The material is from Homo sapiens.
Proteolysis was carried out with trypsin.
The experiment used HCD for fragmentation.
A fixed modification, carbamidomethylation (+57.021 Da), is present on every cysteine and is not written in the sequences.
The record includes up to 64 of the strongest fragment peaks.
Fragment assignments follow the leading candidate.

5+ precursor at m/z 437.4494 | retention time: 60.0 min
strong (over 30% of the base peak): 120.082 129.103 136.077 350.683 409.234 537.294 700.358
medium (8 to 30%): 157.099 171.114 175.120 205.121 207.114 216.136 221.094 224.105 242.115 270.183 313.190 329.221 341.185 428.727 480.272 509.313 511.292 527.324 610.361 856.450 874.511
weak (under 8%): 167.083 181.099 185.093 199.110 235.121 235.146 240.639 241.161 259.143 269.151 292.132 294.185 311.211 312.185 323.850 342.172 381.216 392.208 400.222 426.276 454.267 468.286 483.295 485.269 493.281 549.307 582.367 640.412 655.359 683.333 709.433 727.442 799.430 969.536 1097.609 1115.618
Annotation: [(537.294, "y(5)"), (700.358, "y(6)"), (409.234, "y(3)"), (136.077, "imm. Y"), (350.683, "y(6)^2"), (129.103, "internal-GV-28"), (120.082, "imm. F"), (856.450, "y(8)"), (428.727, "y(8)^2"), (480.272, "y(4)"), (341.185, "internal-PSGV"), (205.121, "y(3)^2"), (175.120, "y(1)"), (221.094, "internal-YG"), (527.324, "b(5)"), (509.313, "b(5)-18"), (216.136, "b(2)"), (511.292, "internal-PSGVIG"), (329.221, "b(3)"), (224.105, "internal-PSG-18"), (157.099, "internal-GV"), (874.511, "b(8)"), (270.183, "internal-GVI"), (171.114, "internal-IG"), (242.115, "internal-PSG"), (311.211, "b(3)-18"), (1115.618, "b(11)"), (709.433, "b(7)-18"), (969.536, "y(9)"), (392.208, "y(3)-17"), (727.442, "b(7)"), (185.093, "internal-PS"), (292.132, "internal-YGA"), (199.110, "b(2)-17"), (269.151, "y(5)^2"), (799.430, "y(7)"), (485.269, "y(9)^2"), (640.412, "b(6)"), (323.850, "y(9)^3"), (426.276, "b(4)"), (454.267, "internal-PSGVI"), (240.639, "y(4)^2"), (549.307, "b(11)-18^2"), (342.172, "y(6)-17^2"), (1097.609, "b(11)-18"), (235.121, "internal-PH"), (655.359, "y(13)^2"), (167.083, "internal-PS-18"), (683.333, "y(6)-17")]
Best candidate: SKLPTLSFPSGVIGVYGAPHR
Reliability: 99%
Competing matches: none in contention
Explained intensity: 89%
Protein match: Doublecortin domain-containing protein 2B (DCDC2B, A2VCK2)
Residues: 274-294
Precursor neutral mass: 2182.211 Da
Stretches of unproven order: S1-K2, P9-G11, P19-H20